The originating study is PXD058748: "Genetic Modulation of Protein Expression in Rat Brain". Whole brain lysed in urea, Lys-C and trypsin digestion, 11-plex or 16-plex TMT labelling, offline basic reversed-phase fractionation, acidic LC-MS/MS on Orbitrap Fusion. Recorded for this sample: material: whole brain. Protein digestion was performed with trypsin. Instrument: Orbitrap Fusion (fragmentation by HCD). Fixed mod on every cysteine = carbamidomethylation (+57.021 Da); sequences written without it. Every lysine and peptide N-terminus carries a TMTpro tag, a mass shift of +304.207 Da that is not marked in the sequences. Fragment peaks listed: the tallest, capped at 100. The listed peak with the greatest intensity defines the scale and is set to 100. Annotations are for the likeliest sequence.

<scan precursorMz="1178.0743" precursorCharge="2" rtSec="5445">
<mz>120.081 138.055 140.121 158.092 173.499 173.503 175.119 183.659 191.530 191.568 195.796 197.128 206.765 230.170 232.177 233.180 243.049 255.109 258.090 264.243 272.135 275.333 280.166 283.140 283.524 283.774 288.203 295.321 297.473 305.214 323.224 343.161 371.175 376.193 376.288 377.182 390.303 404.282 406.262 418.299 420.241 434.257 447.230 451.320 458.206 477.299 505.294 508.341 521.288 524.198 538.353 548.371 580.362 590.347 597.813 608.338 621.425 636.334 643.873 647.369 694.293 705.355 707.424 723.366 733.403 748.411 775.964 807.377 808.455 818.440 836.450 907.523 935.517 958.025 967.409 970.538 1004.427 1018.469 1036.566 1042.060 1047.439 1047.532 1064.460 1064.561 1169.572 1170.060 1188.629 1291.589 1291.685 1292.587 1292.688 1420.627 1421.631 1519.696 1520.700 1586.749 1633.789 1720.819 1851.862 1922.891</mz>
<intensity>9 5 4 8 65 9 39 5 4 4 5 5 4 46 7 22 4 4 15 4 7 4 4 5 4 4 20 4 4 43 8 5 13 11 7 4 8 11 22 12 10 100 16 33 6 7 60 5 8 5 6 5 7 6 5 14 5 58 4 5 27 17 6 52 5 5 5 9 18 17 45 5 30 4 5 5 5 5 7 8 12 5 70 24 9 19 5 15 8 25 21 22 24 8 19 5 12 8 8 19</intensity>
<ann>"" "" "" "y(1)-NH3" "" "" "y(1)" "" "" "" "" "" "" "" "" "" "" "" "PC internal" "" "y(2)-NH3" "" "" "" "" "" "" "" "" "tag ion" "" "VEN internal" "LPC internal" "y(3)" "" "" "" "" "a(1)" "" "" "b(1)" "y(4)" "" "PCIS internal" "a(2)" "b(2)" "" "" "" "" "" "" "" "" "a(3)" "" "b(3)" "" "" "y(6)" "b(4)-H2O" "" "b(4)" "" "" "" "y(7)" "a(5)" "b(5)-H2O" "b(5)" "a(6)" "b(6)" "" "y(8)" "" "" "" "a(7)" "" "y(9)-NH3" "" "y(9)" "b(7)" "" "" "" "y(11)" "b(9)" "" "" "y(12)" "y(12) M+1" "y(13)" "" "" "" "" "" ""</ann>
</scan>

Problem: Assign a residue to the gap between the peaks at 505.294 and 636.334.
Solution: Observed 131.040, residue mass 131.040, matched to methionine (M).

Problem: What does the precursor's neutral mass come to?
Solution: Result 2354.134 Da; calc: (m/z − 1.00728) × 2.

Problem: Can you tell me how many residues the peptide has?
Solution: 18 amino acid residues.

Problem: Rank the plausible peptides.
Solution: EAMSLVENLPCISCASNR
Reliability: firm
Other possibilities: none found